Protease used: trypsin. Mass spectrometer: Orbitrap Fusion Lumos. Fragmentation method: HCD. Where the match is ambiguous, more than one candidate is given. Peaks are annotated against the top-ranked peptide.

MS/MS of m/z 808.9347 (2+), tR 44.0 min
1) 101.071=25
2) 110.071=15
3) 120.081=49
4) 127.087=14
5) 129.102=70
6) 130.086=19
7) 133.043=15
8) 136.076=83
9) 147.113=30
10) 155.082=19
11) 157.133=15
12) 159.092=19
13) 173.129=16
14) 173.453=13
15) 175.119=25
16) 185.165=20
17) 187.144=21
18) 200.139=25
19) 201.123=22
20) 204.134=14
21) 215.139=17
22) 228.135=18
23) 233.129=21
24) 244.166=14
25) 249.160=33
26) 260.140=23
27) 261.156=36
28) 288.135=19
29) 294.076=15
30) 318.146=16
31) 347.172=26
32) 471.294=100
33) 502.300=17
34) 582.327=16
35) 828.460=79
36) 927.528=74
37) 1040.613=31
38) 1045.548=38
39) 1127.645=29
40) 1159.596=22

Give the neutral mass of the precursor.
1615.855 Da, i.e. (m/z − 1.00728) × 2.

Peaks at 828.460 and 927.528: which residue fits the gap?
The two peaks differ by 99.068; this matches valine (V), residue mass 99.068.

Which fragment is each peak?
immonium Q 101.071; y1-H2O 129.102; y1-NH3 130.086; immonium Y 136.076; y1 147.113; b2-H2O 155.082; internal-SL-CO 173.129; internal-SL 201.123; y2 204.134; internal-LGG 228.135; y3 261.156; internal-GPY 318.146; y5 471.294; y6-NH3 582.327; y8 828.460; y9 927.528; y10 1040.613; y11 1127.645

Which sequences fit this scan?
ATGPYSLVTQQPLGGK (confident, 99%)

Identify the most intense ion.
m/z 471.294 represents y5, namely the last 5 residues (PLGGK), charge 1+.